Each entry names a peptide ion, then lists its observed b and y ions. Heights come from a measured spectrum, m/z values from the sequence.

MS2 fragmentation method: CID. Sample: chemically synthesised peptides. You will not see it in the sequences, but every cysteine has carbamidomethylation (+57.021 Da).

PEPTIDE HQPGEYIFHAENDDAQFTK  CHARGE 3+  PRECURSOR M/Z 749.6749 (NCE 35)
248.160=200 [y2]
266.125=800 [b2]
395.229=100 [y3]
523.287=100 [y4]
555.262=300 [b9²⁺]
590.780=200 [b10²⁺]
594.325=500 [y5]
638.284=300 [y11²⁺]
655.302=300 [b11²⁺]
709.352=300 [y6]
712.305=600 [b6]
769.837=100 [b13²⁺]
824.378=200 [y7]
825.389=200 [b7]
827.350=400 [b14²⁺]
849.892=200 [y14²⁺]
926.898=200 [b16²⁺]
938.421=200 [y8]
972.457=300 [b8]
991.450=9999 [y17²⁺]
1000.432=300 [b17²⁺]
1050.956=100 [b18²⁺]
1055.479=200 [y18²⁺]
1067.464=300 [y9]
1138.501=500 [y10]
1275.560=200 [y11]
1422.628=100 [y12]

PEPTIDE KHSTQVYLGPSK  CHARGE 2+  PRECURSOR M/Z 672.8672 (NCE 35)
266.161=300 [b2]
331.198=200 [y3]
388.219=600 [y4]
501.303=300 [y5]
582.299=100 [b5]
599.814=3100 [b11²⁺]
608.820=9999 [y11²⁺]
664.366=2199 [y6]
763.435=200 [y7]
844.431=200 [b7]
891.493=200 [y8]
957.515=500 [b8]
992.541=800 [y9]
1014.537=200 [b9]
1079.573=1999 [y10]
1216.632=400 [y11]

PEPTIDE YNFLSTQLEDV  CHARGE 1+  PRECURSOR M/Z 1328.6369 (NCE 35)
425.182=200 [b3]
538.266=400 [b4]
603.298=1000 [y5]
625.298=200 [b5]
704.346=1999 [y6]
726.346=200 [b6]
791.378=2400 [y7]
854.404=3100 [b7]
904.462=900 [y8]
967.488=5698 [b8]
1051.531=2800 [y9]
1096.531=6601 [b9]
1165.573=100 [y10]
1211.558=9999 [b10]

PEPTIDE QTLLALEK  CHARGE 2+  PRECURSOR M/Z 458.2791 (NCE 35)
147.113=1522 [y1]
230.114=1305 [b2]
276.155=3696 [y2]
287.184=217 [y5²⁺]
343.198=870 [b3]
343.726=2610 [y6²⁺]
389.239=9999 [y3]
394.250=1522 [y7²⁺]
527.319=870 [b5]
573.361=6738 [y5]
640.403=2391 [b6]
686.445=3044 [y6]
769.445=3044 [b7]
787.492=652 [y7]

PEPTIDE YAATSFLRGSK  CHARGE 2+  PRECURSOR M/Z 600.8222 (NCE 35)
234.145=200 [y2]
235.108=3200 [b2]
291.166=700 [y3]
306.145=1100 [b3]
397.730=600 [y7²⁺]
407.193=600 [b4]
447.267=1400 [y4]
448.253=2199 [y8²⁺]
484.253=9999 [b9²⁺]
494.225=200 [b5]
519.291=4299 [y10²⁺]
560.352=2300 [y5]
707.420=3401 [y6]
794.452=7001 [y7]
895.500=5000 [y8]
910.478=1200 [b8]
966.537=4699 [y9]
967.500=2199 [b9]
1037.574=600 [y10]
1054.532=1200 [b10]

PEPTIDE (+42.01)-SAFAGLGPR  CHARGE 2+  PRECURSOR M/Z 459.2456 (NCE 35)
175.119=100 [y1]
201.087=200 [b2]
272.172=2600 [y2]
329.193=9999 [y3]
348.155=2400 [b3]
359.206=1400 [y7²⁺]
394.724=2199 [y8²⁺]
419.193=4599 [b4]
442.277=1200 [y4]
476.214=2700 [b5]
499.299=6801 [y5]
570.336=4099 [y6]
589.298=8598 [b6]
646.320=2900 [b7]
717.404=1100 [y7]

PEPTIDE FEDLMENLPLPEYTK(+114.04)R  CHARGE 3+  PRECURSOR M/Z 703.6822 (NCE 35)
277.118=1700 [b2]
341.188=200 [y4²⁺]
392.145=2199 [b3]
417.257=300 [y2]
454.235=9999 [y6²⁺]
505.229=1100 [b4]
510.777=200 [y7²⁺]
518.305=800 [y3]
559.304=6601 [y8²⁺]
615.846=1200 [y9²⁺]
636.270=1400 [b5]
672.867=1600 [y10²⁺]
681.368=2900 [y4]
737.388=2800 [y11²⁺]
765.312=800 [b6]
802.909=3200 [y12²⁺]
810.410=800 [y5]
859.451=1600 [y13²⁺]
879.355=1200 [b7]
907.463=7402 [y6]
916.964=5698 [y14²⁺]
967.964=100 [b15²⁺]
981.485=700 [y15²⁺]
992.439=2800 [b8]
1020.547=500 [y7]
1089.492=300 [b9]
1117.600=2600 [y8]
1202.576=1500 [b10]

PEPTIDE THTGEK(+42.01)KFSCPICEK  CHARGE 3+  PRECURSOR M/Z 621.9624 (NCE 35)
239.114=2099 [b2]
276.155=200 [y2]
323.665=200 [y5²⁺]
340.162=400 [b3]
403.680=300 [y6²⁺]
436.186=500 [y3]
447.196=100 [y7²⁺]
486.251=200 [b8²⁺]
520.731=600 [y8²⁺]
526.226=400 [b5]
529.767=300 [b9²⁺]
549.270=200 [y4]
584.778=300 [y9²⁺]
609.782=3701 [b10²⁺]
646.323=1700 [y5]
669.831=2199 [y10²⁺]
696.331=500 [b6]
714.851=400 [b12²⁺]
734.352=200 [y11²⁺]
762.863=6098 [y12²⁺]
794.866=200 [b13²⁺]
806.354=1000 [y6]
813.387=9999 [y13²⁺]
824.426=300 [b7]
859.387=600 [b14²⁺]
881.916=100 [y14²⁺]
893.386=1200 [y7]
1040.454=900 [y8]

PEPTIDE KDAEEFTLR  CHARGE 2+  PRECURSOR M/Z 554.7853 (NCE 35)
175.119=400 [y1]
244.129=800 [b2]
288.203=400 [y2]
315.166=400 [b3]
389.251=800 [y3]
397.706=200 [y6²⁺]
411.187=500 [b7²⁺]
433.224=200 [y7²⁺]
444.209=500 [b4]
490.738=400 [y8²⁺]
536.319=5097 [y4]
573.251=300 [b5]
665.362=3200 [y5]
720.320=400 [b6]
794.404=1899 [y6]
821.368=400 [b7]
865.441=4499 [y7]
934.452=600 [b8]
980.468=9999 [y8]

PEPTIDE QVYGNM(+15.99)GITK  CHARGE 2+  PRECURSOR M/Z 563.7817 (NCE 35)
228.134=800 [b2]
248.160=2400 [y2]
340.176=200 [y6²⁺]
361.245=200 [y3]
368.687=400 [y7²⁺]
391.198=400 [b3]
418.266=1000 [y4]
448.219=200 [b4]
450.218=9999 [y8²⁺]
499.752=800 [y9²⁺]
679.344=700 [y6]
709.297=300 [b6]
736.366=2800 [y7]
766.319=300 [b7]
879.403=700 [b8]
899.429=3601 [y8]
980.451=800 [b9]
998.498=600 [y9]

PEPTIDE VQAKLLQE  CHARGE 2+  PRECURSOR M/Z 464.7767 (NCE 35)
148.060=600 [y1]
228.134=3701 [b2]
276.119=1100 [y2]
299.171=800 [b3]
389.203=400 [y3]
391.250=2199 [b7²⁺]
415.243=1200 [y7²⁺]
427.266=200 [b4]
502.287=300 [y4]
540.350=300 [b5]
630.382=1200 [y5]
653.434=1700 [b6]
701.419=9999 [y6]
781.493=2099 [b7]
829.478=300 [y7]

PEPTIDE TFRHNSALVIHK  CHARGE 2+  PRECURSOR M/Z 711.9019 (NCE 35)
284.172=1700 [y2]
340.726=100 [y6²⁺]
372.183=100 [b6²⁺]
397.256=1000 [y3]
405.224=400 [b3]
407.701=300 [b7²⁺]
441.264=200 [y8²⁺]
464.243=2199 [b8²⁺]
496.324=800 [y4]
509.793=100 [y9²⁺]
513.778=2700 [b9²⁺]
542.283=300 [b4]
570.320=2500 [b10²⁺]
587.844=400 [y10²⁺]
609.408=600 [y5]
638.849=7201 [b11²⁺]
661.378=600 [y11²⁺]
680.445=3300 [y6]
743.358=300 [b6]
767.477=400 [y7]
814.395=700 [b7]
881.520=600 [y8]
927.480=1400 [b8]
1018.579=1100 [y9]
1026.548=5297 [b9]
1139.632=9999 [b10]
1276.691=700 [b11]

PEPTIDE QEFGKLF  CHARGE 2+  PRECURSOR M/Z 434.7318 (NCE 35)
166.086=4799 [y1]
258.108=1600 [b2]
279.170=3501 [y2]
295.650=500 [b5²⁺]
306.181=9999 [y5²⁺]
352.192=400 [b6²⁺]
370.703=300 [y6²⁺]
405.177=300 [b3]
407.265=2700 [y3]
464.287=9701 [y4]
590.293=300 [b5]
611.355=7299 [y5]
703.377=600 [b6]
740.398=200 [y6]